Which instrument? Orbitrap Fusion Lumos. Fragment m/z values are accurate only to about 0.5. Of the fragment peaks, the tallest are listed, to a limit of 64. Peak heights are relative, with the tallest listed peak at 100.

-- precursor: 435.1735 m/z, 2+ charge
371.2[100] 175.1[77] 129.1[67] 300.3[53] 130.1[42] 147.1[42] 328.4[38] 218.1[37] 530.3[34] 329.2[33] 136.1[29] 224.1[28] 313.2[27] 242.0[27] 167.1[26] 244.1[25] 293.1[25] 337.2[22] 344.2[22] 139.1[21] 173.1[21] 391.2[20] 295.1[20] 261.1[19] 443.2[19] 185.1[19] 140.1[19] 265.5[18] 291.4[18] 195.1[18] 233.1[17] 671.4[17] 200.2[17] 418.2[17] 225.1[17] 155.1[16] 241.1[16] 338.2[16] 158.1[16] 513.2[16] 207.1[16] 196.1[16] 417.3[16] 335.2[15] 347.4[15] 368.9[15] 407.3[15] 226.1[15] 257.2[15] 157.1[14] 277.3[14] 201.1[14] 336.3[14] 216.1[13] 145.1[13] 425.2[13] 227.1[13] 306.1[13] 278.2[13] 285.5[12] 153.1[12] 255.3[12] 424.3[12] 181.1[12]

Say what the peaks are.
147.1 (y1 +K), 218.1 (y2 +A), 530.3 (y5 +PSQ), 173.1 (b2 +DG), 129.1 (y1-H2O), 300.3 (y6-H3PO4^2), 155.1 (b2-H2O), 242.0 (b3-H3PO4), 145.1 (a2)

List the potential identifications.
DGS(+79.97)PSQAK (99%)

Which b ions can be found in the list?
b2.

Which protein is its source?
Ribosome-binding protein 1 (Rrbp1, Q99PL5), residues 784 to 791.

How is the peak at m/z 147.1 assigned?
At m/z 147.1 the ion is y1, which denotes the last residue (K), charge 1+.